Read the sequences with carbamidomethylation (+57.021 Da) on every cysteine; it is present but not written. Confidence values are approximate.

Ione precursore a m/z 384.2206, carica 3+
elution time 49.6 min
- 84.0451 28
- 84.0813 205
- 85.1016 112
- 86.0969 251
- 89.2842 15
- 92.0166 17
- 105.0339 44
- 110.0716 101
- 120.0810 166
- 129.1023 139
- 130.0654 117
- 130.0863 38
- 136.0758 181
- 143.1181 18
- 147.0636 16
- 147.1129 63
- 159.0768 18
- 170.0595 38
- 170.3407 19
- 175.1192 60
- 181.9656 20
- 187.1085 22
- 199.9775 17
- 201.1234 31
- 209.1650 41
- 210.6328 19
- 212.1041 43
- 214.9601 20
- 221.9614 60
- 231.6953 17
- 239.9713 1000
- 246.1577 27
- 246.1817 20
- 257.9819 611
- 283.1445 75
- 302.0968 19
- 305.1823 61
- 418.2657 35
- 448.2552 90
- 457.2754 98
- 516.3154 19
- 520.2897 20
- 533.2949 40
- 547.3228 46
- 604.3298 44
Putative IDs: {"KGVYVADIGTK": "99%"}
Formula: C52H87N13O16
Monoisotopic mass: 1149.6394 Da
Intensity explained: 30%
Backbone bonds with an ion: 6 of 10
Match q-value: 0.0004
Neutral mass: 1149.640 Da
Residues whose order the peaks leave open: K1-Y4, G9-T10
Marked peaks: Imm-K-NH3 84.08; Imm-L/I 86.10; y1-H2O+ 129.10; y1-NH3+ 130.09; Imm-Y 136.08; y1+ 147.11; y4-NH3++ 201.12; y3+ 305.18; y4+ 418.27; b4+ 448.26; y5+ 533.29; b5+ 547.32; y6+ 604.33

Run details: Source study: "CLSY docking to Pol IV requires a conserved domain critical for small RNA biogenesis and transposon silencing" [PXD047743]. In terms of species, the sample is from Arabidopsis thaliana. Immunoprecipitation and mass spectrometry of Pol IV complexes from Arabidopsis flowers. NRPD1-3xFLAG variants (wild type, CYC to AAA, YPMF to AAAA) were expressed in nrpd1-3 mutants to test association with CLSY proteins. Non-transgenic wild type controls were used for CLSY IPs. Flower tissue immunoprecipitation, methanol/ammonium acetate precipitation, reduction, alkylation, trypsin digestion; Easy-nanoLC-1000 coupled to Q-Exactive Plus, data-dependent acquisition, 160 min gradient. Conditions of this sample: material: flowers, immunoprecipitated. Digest: trypsin.